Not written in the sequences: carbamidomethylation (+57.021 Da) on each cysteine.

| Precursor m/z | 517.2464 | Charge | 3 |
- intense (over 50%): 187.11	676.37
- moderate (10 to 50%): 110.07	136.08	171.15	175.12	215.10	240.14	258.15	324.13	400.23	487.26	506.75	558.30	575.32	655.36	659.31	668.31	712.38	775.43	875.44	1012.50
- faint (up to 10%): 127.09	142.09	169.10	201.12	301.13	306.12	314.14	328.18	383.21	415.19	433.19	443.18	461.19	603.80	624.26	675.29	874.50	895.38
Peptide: DVEGHHYGPASPQR - secure, 99%
Precursor error: +6.7 ppm | Share of listed intensity explained: 62% | Bonds covered: 10 of 13 | Protein match: Glycerophosphocholine cholinephosphodiesterase ENPP6 (ENPP6, Q6UWR7) | Protein positions: 193-206 | Taxon: Homo sapiens
Annotation: imm. H at 110.07 | imm. Y at 136.08 | internal PA at 169.10 | y1 at 175.12 | a2 at 187.11 | b2 at 215.10 | internal HY at 301.13 | internal EGH-18 at 306.12 | internal EGH at 324.13 | y6^2+ at 328.18 | y3-17 at 383.21 | y3 at 400.23 | internal EGHH at 461.19 | y4 at 487.26 | y9^2+ at 506.75 | y5 at 558.30 | y11^2+ at 603.80 | y6 at 655.36 | y12-18^2+ at 659.31 | y12^2+ at 668.31 | b6 at 675.29 | y7 at 712.38 | y8 at 875.44 | b8 at 895.38 | y9 at 1012.50

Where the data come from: This sample is of Homo sapiens origin. MS2 fragmentation method: HCD.